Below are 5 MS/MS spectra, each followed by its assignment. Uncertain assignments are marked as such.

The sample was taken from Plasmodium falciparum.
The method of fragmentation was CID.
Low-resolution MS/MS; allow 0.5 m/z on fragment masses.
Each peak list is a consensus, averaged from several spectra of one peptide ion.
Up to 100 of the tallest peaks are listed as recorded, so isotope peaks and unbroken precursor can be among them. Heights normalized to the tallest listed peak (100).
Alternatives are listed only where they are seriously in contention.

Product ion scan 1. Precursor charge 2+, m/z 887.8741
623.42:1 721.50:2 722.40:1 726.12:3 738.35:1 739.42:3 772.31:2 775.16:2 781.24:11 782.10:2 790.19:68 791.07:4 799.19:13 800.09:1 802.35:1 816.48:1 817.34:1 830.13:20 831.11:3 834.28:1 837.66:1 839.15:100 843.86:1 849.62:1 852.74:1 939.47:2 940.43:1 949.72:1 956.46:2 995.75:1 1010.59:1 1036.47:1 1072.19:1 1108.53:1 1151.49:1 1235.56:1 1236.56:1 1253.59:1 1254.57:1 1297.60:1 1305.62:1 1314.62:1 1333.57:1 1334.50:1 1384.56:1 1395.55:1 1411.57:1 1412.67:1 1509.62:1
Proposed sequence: HKDNEDAES[Phospho]VKS[Phospho]KK
ID confidence: 0.60
Competing matches: another sequence or form - 0.40
Fragment matches: 739.42 (b6) | 839.15 (prec-H3PO4++)

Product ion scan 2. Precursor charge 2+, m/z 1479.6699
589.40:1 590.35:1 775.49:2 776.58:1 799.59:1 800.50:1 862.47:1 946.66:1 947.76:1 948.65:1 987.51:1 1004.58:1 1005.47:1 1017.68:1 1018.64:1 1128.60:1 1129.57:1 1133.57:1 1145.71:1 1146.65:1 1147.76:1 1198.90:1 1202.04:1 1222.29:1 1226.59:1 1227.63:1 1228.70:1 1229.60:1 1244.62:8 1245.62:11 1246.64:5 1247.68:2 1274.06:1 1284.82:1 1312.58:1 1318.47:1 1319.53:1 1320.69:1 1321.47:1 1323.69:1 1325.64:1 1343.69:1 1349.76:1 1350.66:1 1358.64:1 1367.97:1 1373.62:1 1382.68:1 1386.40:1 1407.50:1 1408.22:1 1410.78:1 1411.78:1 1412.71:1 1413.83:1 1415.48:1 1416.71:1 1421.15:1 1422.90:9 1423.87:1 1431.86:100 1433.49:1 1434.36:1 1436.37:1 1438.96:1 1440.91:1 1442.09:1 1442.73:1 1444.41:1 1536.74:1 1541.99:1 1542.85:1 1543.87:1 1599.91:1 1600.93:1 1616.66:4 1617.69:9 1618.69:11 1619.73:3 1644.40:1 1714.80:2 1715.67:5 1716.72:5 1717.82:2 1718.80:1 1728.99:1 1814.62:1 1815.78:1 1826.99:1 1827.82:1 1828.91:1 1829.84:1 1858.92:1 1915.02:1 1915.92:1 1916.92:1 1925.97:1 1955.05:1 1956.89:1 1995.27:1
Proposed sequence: KEELGELFAQVPS[Phospho]MGEEGGDADLSIEK
ID confidence: 0.60
Competing matches: another sequence or form - 0.40
Fragment matches: 1617.69 (y15) | 1245.62 (y12-NH3) | 1616.66 (y16-H3PO4) | 1715.67 (y17-H3PO4) | 1410.78 (b13-H3PO4) | 1246.64 (y12-NH3 iso1) | 1618.69 (y15 iso1) | 1716.72 (y17-H3PO4 iso1)

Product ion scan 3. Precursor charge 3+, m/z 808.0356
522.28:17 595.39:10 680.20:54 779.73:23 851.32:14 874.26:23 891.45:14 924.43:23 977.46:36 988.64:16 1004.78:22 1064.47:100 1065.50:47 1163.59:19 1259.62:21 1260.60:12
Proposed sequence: GITTGNNNIFNLVSSSNS[Phospho]PYDK
ID confidence: 0.35
Competing matches: GITTGNNNIFNLVSSS[Phospho]NSPYDK - 0.10; GITTGNNNIFNLVSS[Phospho]SNSPYDK - 0.05; another sequence or form - 0.50
The peaks do not settle the modification site.
Fragment matches, taking the likeliest candidate: 522.28 (y4) | 977.46 (y8) | 1064.47 (y9) | 1163.59 (y10) | 680.20 (b13++) | 1259.62 (b12 or y11-NH3) | 1065.50 (y9 iso1)

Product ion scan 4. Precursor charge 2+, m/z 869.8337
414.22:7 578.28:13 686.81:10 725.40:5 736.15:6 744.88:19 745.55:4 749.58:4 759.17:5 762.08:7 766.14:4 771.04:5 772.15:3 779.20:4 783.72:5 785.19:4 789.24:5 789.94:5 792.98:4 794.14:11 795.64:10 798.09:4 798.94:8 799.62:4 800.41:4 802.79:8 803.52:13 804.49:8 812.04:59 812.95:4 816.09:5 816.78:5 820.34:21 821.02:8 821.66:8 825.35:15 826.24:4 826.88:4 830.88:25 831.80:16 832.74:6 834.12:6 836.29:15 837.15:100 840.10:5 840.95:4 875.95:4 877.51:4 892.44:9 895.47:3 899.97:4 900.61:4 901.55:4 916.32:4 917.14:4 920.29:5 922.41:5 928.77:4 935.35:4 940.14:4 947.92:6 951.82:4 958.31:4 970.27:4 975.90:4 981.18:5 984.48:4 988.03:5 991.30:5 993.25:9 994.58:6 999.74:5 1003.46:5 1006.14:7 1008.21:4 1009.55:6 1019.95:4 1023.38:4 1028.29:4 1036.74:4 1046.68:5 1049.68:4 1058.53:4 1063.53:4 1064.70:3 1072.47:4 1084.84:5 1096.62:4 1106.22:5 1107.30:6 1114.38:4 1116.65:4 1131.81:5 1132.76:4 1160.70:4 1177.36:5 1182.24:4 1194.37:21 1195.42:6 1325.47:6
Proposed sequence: SYYMSNTS[Phospho]FSQMGR
ID confidence: 0.75
Competing matches: SYYMSNT[Phospho]SFSQMGR - 0.20
The peaks do not settle the modification site.
Fragment matches, taking the likeliest candidate: 578.28 (y5) | 725.40 (y6) | 892.44 (y7) | 993.25 (y8) | 1194.37 (y10) | 1325.47 (y11) | 744.88 (y12++) | 414.22 (b3) | 794.14 (y7-H3PO4) | 895.47 (y8-H3PO4) | 1009.55 (y9-H3PO4) | 1096.62 (y10-H3PO4) | 916.32 (b8-H3PO4) | 1063.53 (b9-H3PO4) | 1195.42 (y10 iso1)

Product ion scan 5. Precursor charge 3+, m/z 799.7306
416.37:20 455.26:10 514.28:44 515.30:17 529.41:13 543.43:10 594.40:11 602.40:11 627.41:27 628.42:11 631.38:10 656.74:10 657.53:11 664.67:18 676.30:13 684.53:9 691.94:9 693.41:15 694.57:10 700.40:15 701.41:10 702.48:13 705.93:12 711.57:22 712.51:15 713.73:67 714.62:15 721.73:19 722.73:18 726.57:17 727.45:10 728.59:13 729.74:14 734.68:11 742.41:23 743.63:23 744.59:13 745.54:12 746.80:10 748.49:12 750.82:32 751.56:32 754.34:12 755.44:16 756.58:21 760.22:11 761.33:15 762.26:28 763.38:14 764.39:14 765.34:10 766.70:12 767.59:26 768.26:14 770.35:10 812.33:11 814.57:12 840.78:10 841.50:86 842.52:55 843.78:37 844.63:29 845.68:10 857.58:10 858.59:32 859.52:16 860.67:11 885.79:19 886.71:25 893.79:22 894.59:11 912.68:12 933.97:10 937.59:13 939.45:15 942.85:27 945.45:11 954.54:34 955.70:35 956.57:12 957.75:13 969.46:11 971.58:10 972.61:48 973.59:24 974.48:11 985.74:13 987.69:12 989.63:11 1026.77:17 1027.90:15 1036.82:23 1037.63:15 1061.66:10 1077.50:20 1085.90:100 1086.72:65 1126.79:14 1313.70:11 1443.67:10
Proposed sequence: NLPVSTVFNPNEMIDVISVT[Phospho]K
ID confidence: 0.75
Competing matches: NLPVSTVFNPNEMIDVIS[Phospho]VTK - 0.20
The peaks do not settle the modification site.
Fragment matches, taking the likeliest candidate: 514.28 (y4) | 627.41 (y5) | 726.57 (y6) | 841.50 (y7) | 954.54 (y8) | 843.78 (y14++) | 893.79 (y15++) | 1085.90 (y19++) | 711.57 (b7) | 858.59 (b8) | 972.61 (b9) | 942.85 (b17++) | 416.37 (y4-H3PO4) | 529.41 (y5-H3PO4) | 937.59 (y8-NH3) | 594.40 (b6-H2O) | 713.73 (y12++ or b13-H2O++) | 987.69 (y9-H3PO4 or y17++) | 515.30 (y4 iso1) | 628.42 (y5 iso1) | 727.45 (y6 iso1) | 842.52 (y7 iso1) | 859.52 (b8 iso1) | 973.59 (b9 iso1)